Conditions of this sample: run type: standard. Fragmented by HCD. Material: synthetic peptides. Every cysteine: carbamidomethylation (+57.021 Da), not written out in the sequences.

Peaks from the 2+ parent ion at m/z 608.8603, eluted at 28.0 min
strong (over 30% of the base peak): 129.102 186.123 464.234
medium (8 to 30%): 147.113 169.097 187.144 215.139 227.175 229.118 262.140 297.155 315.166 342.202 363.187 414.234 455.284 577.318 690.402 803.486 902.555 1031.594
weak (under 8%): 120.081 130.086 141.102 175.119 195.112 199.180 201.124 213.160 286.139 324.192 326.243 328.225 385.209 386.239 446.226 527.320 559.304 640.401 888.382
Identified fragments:
y1 +K 147.113
y2 +D 262.140
y3 +T 363.187
y4 +T 464.234
y5 +I 577.318
y6 +I 690.402
y7 +I 803.486
y8 +V 902.555
y9 +E 1031.594
b2 +GK 186.123
b3 +E 315.166
b4 +V 414.234
b5 +I 527.320
b6 +I 640.401
y1-H2O 129.102
y1-NH3 130.086
y4-H2O 446.226
y5-H2O 559.304
b2-NH3 169.097
b3-H2O 297.155
a4 386.239
internal IT-CO 187.144
internal II-CO 199.180
internal EV-CO 201.124
internal VI 213.160
internal IT 215.139
internal II 227.175
internal EV 229.118
internal EVI-H2O 324.192
internal VII 326.243
internal IIT 328.225
internal EVI 342.202
internal EVII 455.284
Candidate: GKEVIIITTDK
ID confidence: high, 99%
Measured neutral mass: 1215.706 Da; Order not shown by the fragments: G1-K2